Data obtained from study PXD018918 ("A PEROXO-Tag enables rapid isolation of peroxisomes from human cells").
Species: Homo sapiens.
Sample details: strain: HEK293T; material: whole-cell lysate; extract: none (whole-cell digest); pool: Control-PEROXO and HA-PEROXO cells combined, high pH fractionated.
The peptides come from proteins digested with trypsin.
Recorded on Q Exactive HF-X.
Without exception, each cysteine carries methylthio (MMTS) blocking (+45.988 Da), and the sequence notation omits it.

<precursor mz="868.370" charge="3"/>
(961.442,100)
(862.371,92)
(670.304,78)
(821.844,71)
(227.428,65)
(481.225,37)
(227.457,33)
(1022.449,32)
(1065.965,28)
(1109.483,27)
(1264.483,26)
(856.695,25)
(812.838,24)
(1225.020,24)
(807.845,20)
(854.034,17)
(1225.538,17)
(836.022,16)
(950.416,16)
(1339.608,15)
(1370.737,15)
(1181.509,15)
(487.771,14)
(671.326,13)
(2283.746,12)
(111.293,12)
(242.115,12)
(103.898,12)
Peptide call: PGSGSSSGSSNSGSQPGSHPGSQSGSGER (0.90)
Molecular formula: C98H155N37O47
Calculated monoisotopic mass: 2602.0876 Da
Observed mass: 2602.088 Da
Order not shown by the fragments: G4-S5, G8-S9, S10-Q15, P16-H19, P20-R29
Fragment matches: b3 at 242.12, y10++ at 481.23, y14++ at 670.30, b19-H2O++ at 812.84, b19++ at 821.84, y28+++ at 836.02, precursor-H2O+++ at 862.37, y20++ at 950.42, y10 at 961.44, y22++ at 1022.45, y23++ at 1065.97, y24++ at 1109.48, y26++ at 1181.51, y27++ at 1225.02, y13-NH3 at 1225.54, y14 at 1339.61